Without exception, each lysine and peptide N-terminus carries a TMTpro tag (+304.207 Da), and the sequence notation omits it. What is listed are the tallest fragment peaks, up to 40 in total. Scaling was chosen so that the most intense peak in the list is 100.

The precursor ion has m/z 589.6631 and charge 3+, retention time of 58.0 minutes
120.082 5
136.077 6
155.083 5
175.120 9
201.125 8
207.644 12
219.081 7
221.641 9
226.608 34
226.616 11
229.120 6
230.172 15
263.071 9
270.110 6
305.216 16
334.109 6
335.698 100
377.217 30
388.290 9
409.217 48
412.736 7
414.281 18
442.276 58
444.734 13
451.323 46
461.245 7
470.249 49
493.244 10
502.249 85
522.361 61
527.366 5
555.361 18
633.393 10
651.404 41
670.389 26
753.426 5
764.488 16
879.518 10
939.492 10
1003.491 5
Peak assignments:
201.125: internal LD-CO
219.081: internal M[Oxidation]A
221.641: b1²⁺
229.120: internal LD
263.071: internal DM[Oxidation]
305.216: whole tag
334.109: internal DM[Oxidation]A
335.698: b3²⁺
409.217: b4²⁺
414.281: a1
442.276: b1
444.734: b5²⁺
451.323: y1
493.244: b6-H2O²⁺
502.249: b6²⁺
522.361: y2
527.366: a2
555.361: b2
633.393: y3-H2O
651.404: y3
670.389: b3
753.426: b4-CH4SO
764.488: y4
879.518: y5
939.492: b6-CH4SO
1003.491: b6
First choice: HLDM[Oxidation]ADLEAK (prob. 99%)
Elemental formula: C64[13C]14H129N15[15N]4O24S
Calculated mass: 1765.9530 Da
Precursor mass error: +8.2 ppm
Protein match: 2-amino-3-ketobutyrate coenzyme A ligase, mitochondrial (Gcat, O88986)
Residues: 175-184
Protein's organism: Mus musculus
Order taken from the database: none

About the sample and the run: The sample comes from Mus musculus. Sample conditions: run type: fraction series; material: neocortex; fraction: basic pH fraction 54. The protease used was trypsin. Run on Orbitrap Exploris 480, fragmented with HCD.